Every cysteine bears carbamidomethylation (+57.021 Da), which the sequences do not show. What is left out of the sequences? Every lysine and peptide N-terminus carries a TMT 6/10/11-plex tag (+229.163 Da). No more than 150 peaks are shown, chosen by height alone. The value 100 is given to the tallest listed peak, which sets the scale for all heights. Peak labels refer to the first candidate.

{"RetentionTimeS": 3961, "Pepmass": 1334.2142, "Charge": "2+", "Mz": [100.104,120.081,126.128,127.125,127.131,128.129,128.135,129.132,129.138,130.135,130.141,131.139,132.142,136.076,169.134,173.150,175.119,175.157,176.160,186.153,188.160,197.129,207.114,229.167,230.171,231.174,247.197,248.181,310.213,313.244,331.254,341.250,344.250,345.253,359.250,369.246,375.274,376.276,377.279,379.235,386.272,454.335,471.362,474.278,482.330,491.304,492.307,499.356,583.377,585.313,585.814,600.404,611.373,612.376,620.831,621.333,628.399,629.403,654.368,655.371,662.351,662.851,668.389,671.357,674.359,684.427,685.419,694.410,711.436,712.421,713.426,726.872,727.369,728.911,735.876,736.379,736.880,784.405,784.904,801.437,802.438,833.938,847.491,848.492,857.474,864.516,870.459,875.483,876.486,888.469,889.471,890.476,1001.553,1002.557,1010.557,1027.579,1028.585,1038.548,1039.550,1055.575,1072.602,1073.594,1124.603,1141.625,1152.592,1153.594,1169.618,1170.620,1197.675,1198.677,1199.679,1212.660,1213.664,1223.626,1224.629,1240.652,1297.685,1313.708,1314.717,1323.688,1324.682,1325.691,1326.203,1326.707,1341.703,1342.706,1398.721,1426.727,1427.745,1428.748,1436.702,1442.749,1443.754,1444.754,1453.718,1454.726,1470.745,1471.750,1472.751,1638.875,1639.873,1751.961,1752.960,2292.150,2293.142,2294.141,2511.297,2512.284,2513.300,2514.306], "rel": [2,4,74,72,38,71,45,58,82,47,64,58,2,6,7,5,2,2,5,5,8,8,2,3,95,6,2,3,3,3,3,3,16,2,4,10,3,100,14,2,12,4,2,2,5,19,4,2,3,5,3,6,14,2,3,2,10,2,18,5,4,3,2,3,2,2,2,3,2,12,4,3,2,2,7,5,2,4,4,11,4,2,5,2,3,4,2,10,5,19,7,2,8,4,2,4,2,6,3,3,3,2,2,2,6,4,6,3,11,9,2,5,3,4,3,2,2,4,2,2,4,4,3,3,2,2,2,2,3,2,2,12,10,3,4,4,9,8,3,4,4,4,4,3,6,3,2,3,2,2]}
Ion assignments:
120.081  imm. F
126.128  tag reporter
127.125  tag reporter
127.131  tag reporter
128.129  tag reporter
128.135  tag reporter
129.132  tag reporter
129.138  tag reporter
130.135  tag reporter
130.141  tag reporter
131.139  tag reporter
132.142  tag reporter isotope
136.076  imm. Y
169.134  int PV-CO
197.129  int PV
230.171  intact tag
231.174  intact tag isotope
310.213  int PVI
359.250  y1-NH3
376.276  y1
377.279  y1 isotope
386.272  b1
471.362  a2
474.278  y2-NH3
482.330  b2-NH3
491.304  y2
492.307  y2 isotope
499.356  b2
600.404  a3
611.373  b3-NH3
612.376  b3-NH3 isotope
628.399  b3
629.403  b3 isotope
654.368  y3
655.371  y3 isotope
662.351  b9-H2O++
662.851  b9-H2O++ isotope
671.357  b9++
711.436  b4-H2O
712.421  b4-NH3
713.426  b4-NH3 isotope
726.872  b10-H2O++
727.369  b10-H2O++ isotope
735.876  b10++
736.379  b10++ isotope
736.880  b10++ 2nd isotope
784.405  b11++
784.904  b11++ isotope
801.437  y4
802.438  y4 isotope
833.938  b12++
870.459  y5-H2O
875.483  b5-NH3
876.486  b5-NH3 isotope
888.469  y5
889.471  y5 isotope
890.476  y5 2nd isotope
1001.553  y6
1002.557  y6 isotope
1027.579  a6
1028.585  a6 isotope
1038.548  b6-NH3
1039.550  b6-NH3 isotope
1055.575  b6
1141.625  a7
1152.592  b7-NH3
1153.594  b7-NH3 isotope
1169.618  b7
1170.620  b7 isotope
1197.675  y8
1198.677  y8 isotope
1199.679  y8 2nd isotope
1212.660  a8
1213.664  a8 isotope
1223.626  b8-NH3
1224.629  b8-NH3 isotope
1240.652  b8
1313.708  a9
1314.717  a9 isotope
1323.688  b9-H2O
1324.682  b9-NH3
1325.691  parent-NH3++
1326.203  parent-NH3++ isotope
1326.707  parent-NH3++ 2nd isotope
1341.703  b9
1342.706  b9 isotope
1442.749  a10
1443.754  a10 isotope
1444.754  a10 2nd isotope
1453.718  b10-NH3
1454.726  b10-NH3 isotope
1470.745  b10
1471.750  b10 isotope
1472.751  b10 2nd isotope
2292.150  b17
2293.142  b17 isotope
2294.141  b17 2nd isotope
Leading candidate: RLETYYNATEPVISFYDK [0.99]
Intensity explained: 88%; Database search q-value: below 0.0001; Taxon: Mus musculus; Neutral mass: 2666.414 Da; Order not shown by the fragments: T4-Y6

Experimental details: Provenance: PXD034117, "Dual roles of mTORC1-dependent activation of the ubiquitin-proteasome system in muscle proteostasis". Species of origin: Mus musculus. Conditions of this sample: material: skeletal muscle. Digested with trypsin. Spectra from Q Exactive HF.